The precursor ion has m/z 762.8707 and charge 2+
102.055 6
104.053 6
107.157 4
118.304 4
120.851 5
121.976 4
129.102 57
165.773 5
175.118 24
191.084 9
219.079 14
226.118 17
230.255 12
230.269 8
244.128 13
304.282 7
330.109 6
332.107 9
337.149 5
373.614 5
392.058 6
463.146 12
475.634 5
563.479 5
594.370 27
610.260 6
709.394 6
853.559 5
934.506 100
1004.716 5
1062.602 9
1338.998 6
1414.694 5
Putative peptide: MSEDKPQDYKKR
Confidence in the match: 90%
Mods: none | Formula: C64H105N19O22S | Precursor mass error: -8.8 ppm | Bonds covered: 6 of 11 | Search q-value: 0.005 | Source protein: Catenin beta-1 (CTNNB1, P35222)
Ions assigned: 175.118: y1 | 594.370: y4 | 709.394: y5 | 934.506: y7 | 1062.602: y8 | 219.079: b2 | 463.146: b4 | 330.109: b3-18 | 191.084: a2 | 226.118: internal-PQ | 244.128: internal-DK | 332.107: internal-SED | 102.055: Imm-E | 104.053: Imm-M

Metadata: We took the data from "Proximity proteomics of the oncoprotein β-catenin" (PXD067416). The sample under study is from Homo sapiens. Experimental condition: strain: HEK293T; material: cells, streptavidin pull-down of biotinylated proteins; treatment: biotin; dose: 500 µM biotin; time: 3 h biotin labelling; medium: DMEM with 10% fetal bovine serum. Protease: trypsin. For these measurements the instrument was LTQ Orbitrap Velos and fragmentation was done by HCD.